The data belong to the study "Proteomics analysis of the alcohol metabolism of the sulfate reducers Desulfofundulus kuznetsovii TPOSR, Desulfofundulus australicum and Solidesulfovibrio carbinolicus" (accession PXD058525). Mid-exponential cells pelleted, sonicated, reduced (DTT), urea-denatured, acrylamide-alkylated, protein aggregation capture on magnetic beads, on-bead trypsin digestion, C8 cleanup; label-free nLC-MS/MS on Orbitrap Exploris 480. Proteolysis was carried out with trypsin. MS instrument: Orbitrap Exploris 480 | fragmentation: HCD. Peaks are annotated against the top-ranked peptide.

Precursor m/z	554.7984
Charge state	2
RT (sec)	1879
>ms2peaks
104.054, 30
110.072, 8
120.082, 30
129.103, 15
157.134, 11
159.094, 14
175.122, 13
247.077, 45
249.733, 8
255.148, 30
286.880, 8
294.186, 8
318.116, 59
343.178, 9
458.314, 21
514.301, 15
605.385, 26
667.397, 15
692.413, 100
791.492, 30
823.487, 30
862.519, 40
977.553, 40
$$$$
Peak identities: imm M = 104.05, imm F = 120.08, y1 = 175.12, b2 = 247.08, b3 = 318.12, y4 = 458.31, y5 = 605.39, y6 = 692.41, y7 = 791.49, y8 = 862.52, y9 = 977.55
Candidates:
  MDAVSFAVLR (firm)
Modifications: none | Chemical formula: C49H81N13O14S | Calculated monoisotopic mass: 1107.5747 Da | Share of listed intensity explained: 72% | Cleavages seen: 7 of 9 | Precursor neutral mass: 1107.582 Da | Order not fixed by the main ion series: A7-L9